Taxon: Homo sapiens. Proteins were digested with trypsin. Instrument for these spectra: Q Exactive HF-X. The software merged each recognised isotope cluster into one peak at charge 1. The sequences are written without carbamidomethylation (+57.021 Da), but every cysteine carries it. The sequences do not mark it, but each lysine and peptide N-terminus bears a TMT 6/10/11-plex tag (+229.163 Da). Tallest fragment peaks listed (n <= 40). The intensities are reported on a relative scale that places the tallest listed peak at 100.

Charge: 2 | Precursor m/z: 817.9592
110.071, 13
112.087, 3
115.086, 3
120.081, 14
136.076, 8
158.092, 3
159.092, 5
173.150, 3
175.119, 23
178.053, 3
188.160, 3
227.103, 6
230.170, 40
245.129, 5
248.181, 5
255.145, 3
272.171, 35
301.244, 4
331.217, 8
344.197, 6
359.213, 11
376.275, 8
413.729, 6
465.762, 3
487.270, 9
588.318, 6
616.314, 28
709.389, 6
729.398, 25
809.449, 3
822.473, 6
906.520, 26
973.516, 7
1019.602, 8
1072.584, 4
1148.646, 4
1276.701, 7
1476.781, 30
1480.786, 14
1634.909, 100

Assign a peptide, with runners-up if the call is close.
EQEIPFVFALGR
Probability: 0.99

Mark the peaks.
Imm-R-17 (112.087); Imm-F (120.081); y1-17 (158.092); y1 (175.119); intact tag (230.170); a1 (331.217); int(PFV) (344.197); b1 (359.213); b2 (487.270); a3 (588.318); b3 (616.314); b4 (729.398); parent-17^2 (809.449); y8 (906.520); b6 (973.516); y9 (1019.602); b7 (1072.584); y10 (1148.646); y11 (1276.701); parent (1634.909)

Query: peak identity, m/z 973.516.
For m/z 973.516, the assignment is b6: the first 6 residues (EQEIPF), charge 1+.